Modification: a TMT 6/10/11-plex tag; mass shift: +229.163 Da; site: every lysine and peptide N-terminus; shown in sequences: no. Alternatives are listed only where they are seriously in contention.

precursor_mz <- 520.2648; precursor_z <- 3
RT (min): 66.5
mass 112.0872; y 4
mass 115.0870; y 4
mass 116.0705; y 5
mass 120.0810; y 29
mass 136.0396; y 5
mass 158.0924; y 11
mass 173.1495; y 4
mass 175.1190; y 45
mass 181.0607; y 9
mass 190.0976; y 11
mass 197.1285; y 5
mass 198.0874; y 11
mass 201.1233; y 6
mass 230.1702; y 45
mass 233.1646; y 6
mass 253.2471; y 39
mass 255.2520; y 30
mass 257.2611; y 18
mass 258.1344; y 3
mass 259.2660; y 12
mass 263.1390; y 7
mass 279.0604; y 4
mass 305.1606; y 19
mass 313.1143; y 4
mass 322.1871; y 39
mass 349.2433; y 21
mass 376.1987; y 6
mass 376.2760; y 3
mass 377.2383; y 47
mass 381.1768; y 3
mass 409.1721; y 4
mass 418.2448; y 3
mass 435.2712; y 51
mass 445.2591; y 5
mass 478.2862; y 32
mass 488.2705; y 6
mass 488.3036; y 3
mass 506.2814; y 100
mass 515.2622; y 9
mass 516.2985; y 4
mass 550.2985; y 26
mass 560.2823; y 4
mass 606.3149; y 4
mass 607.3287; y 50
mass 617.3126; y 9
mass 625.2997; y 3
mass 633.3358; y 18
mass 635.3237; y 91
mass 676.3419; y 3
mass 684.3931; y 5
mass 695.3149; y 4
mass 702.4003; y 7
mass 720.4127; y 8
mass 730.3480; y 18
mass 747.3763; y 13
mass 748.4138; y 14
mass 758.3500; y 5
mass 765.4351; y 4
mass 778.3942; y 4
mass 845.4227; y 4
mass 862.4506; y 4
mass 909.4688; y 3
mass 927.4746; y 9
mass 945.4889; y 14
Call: FEELNM[Oxidation]DLFR
Assignment confidence: firm, 99%
Mods: oxidation on M6; Precursor error: +1.6 ppm; Bond coverage: 9 of 9; Precursor neutral mass: 1557.773 Da
Fragment ions:
- y1, 175.12
- y2, 322.19
- y3, 435.27
- y4, 550.30
- b1, 377.24
- b2, 506.28
- b3, 635.32
- b4, 748.41
- b5, 862.45
- y1-17, 158.09
- y2-17, 305.16
- y3-17, 418.24
- y5-64, 633.34
- y6-64, 747.38
- b2-18, 488.27
- b3-18, 617.31
- b5-17, 845.42
- b6-64, 945.49
- a1, 349.24
- a2, 478.29
- a3, 607.33
- a4, 720.41
- R-17 immonium, 112.09
- F immonium, 120.08
- cleaved tag, 230.17

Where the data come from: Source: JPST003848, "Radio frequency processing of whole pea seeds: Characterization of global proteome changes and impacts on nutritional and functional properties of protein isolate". Organism(s): Lathyrus oleraceus subsp. oleraceus. Sample details: material: seed protein isolate. Digestion protease: trypsin. Which instrument? Q Exactive.